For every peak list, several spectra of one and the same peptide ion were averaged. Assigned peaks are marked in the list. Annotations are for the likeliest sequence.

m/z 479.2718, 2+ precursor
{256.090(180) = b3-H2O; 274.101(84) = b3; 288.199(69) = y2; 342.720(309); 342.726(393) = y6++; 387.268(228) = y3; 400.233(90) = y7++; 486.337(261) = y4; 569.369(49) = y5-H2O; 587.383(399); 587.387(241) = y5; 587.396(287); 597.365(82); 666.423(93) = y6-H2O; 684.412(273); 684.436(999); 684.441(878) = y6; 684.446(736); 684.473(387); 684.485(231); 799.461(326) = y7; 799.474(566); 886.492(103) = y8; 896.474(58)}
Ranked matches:
#1 ASDPTVVIR | almost certain

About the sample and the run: Sample species: Zea mays. Ions fragmented via CID.